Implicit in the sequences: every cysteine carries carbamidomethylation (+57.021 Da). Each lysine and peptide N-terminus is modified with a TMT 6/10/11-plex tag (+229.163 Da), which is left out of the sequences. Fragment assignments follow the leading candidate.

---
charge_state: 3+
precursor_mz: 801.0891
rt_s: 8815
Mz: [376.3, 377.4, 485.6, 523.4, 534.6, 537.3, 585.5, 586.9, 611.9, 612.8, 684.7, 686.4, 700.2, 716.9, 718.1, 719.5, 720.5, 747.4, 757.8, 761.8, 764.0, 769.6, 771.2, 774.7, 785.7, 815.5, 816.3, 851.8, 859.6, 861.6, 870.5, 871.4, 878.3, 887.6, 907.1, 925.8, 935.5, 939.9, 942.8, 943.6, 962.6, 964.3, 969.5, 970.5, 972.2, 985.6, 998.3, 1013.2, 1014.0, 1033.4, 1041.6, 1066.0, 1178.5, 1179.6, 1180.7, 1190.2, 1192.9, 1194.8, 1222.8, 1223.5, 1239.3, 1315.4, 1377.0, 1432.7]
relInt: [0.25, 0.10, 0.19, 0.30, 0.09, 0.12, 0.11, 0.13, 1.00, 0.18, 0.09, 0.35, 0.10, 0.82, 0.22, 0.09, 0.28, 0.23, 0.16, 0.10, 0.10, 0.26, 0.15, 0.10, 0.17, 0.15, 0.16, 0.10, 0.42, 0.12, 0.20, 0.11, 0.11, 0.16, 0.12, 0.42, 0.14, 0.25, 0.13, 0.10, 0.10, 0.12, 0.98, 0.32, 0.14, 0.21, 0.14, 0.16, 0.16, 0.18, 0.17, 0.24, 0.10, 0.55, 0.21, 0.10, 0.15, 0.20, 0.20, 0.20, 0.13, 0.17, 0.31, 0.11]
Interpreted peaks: 376.3 y1 +K | 523.4 y2 +F | 686.4 y3 +Y | 815.5 y4 +E | 962.6 y5 +F | 1222.8 y7 +PY | 611.9 y7^2 | 1432.7 y9 +PL | 716.9 y9^2 | 870.5 b5 | 969.5 b6 +V | 1179.6 b8 +PL | 720.5 b10^2 +PY | 939.9 b13^2 +FEY | 871.4 b5 iso1 | 970.5 b6 iso1 | 1180.7 b8 iso1
Call: SNYFEVPLPYFEYFK, 0.99
Calculated mass: 2400.2448 Da | Precursor error: +0.3 ppm | Backbone bonds with an ion: 8 of 14 | Protein's organism: Homo sapiens | Precursor neutral mass: 2400.245 Da | Order taken from the database: S1-E5, P7-L8, P9-Y10

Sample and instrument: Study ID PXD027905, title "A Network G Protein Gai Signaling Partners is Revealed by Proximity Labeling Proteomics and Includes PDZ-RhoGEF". Source organism: Homo sapiens. The peptides result from digestion with trypsin. Instrument: Orbitrap Fusion (fragmentation by CID). Fragment masses are of low resolution, good to about 0.5 m/z.